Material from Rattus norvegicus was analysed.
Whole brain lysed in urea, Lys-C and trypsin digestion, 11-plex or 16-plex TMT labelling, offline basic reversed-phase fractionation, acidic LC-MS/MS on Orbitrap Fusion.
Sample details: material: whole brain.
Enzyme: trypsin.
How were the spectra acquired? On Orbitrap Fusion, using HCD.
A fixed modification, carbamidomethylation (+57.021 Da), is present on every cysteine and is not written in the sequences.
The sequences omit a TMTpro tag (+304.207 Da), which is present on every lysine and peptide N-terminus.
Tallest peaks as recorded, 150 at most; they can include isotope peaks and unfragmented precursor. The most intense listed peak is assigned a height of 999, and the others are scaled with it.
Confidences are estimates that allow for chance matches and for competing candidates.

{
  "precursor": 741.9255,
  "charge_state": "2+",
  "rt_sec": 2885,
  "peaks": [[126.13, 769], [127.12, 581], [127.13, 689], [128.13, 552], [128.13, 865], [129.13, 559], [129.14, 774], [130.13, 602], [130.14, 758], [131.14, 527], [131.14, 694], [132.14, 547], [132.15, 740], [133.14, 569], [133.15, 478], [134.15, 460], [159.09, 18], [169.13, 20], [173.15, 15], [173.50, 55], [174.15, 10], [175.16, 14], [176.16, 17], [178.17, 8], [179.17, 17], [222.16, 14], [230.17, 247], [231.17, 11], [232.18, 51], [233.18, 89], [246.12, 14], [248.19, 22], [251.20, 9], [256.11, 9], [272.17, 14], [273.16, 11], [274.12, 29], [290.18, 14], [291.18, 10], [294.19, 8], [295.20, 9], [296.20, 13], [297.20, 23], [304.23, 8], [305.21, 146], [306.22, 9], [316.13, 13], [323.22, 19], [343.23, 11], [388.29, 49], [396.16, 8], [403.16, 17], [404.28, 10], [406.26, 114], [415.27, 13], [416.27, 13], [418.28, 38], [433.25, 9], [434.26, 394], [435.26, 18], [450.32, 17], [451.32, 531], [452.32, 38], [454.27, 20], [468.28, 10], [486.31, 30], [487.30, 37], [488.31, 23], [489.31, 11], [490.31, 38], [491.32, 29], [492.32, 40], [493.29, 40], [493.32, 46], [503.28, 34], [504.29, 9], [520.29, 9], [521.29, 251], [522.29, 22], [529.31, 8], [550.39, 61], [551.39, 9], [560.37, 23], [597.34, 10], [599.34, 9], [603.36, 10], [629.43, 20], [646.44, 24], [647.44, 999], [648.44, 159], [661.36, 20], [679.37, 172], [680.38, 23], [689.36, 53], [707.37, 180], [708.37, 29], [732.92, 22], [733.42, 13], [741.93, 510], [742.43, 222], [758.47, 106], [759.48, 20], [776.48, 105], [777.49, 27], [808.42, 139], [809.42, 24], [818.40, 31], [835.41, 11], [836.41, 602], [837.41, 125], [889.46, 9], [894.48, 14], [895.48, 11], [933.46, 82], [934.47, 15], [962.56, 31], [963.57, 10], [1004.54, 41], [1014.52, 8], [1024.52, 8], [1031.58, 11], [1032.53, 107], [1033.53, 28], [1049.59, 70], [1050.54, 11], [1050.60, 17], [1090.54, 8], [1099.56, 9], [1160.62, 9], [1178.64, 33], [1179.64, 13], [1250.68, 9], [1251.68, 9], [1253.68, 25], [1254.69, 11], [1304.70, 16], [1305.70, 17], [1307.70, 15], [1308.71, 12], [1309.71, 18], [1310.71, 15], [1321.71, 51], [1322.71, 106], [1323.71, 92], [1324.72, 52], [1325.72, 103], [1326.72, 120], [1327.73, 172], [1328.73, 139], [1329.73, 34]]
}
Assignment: ESWEPVK
Assignment confidence: secure
Calculated monoisotopic mass: 1481.8375 Da
Backbone bonds with an ion: 6 of 6
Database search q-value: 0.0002
From protein: Calcium dependent secretion activator (Cadps, A0A8I6B2G7)
Observed mass: 1481.836 Da
Order not shown by the fragments: none
Fragment annotation:
- tag reporter, 126.13
- tag reporter, 127.12
- tag reporter, 127.13
- tag reporter, 128.13
- tag reporter, 128.13
- tag reporter, 129.13
- tag reporter, 129.14
- tag reporter, 130.13
- tag reporter, 130.14
- tag reporter, 131.14
- tag reporter, 131.14
- tag reporter, 132.14
- tag reporter, 132.15
- tag reporter, 133.14
- tag reporter, 133.15
- tag reporter, 134.15
- immonium W, 159.09
- internal SW-CO, 246.12
- internal SW-H2O, 256.11
- internal SW, 274.12
- intact tag, 305.21
- intact tag M+1, 306.22
- internal WE, 316.13
- internal SWE, 403.16
- a1, 406.26
- b1, 434.26
- b1 M+1, 435.26
- y1, 451.32
- y1 M+1, 452.32
- a2, 493.29
- b2-H2O, 503.28
- b2-H2O M+1, 504.29
- b2, 521.29
- b2 M+1, 522.29
- y2, 550.39
- y2 M+1, 551.39
- y3-H2O, 629.43
- y3, 647.44
- y3 M+1, 648.44
- a3, 679.37
- a3 M+1, 680.38
- b3-H2O, 689.36
- b3, 707.37
- b3 M+1, 708.37
- precursor-H2O 2+, 732.92
- precursor-H2O 2+ M+1, 733.42
- precursor 2+, 741.93
- precursor 2+ M+1, 742.43
- y4-H2O, 758.47
- y4-H2O M+1, 759.48
- y4, 776.48
- y4 M+1, 777.49
- a4, 808.42
- a4 M+1, 809.42
- b4-H2O, 818.40
- b4, 836.41
- b4 M+1, 837.41
- b5, 933.46
- b5 M+1, 934.47
- y5, 962.56
- y5 M+1, 963.57
- a6, 1004.54
- b6-H2O, 1014.52
- y6-H2O, 1031.58
- b6, 1032.53
- b6 M+1, 1033.53
- y6, 1049.59
- y6 M+1, 1050.60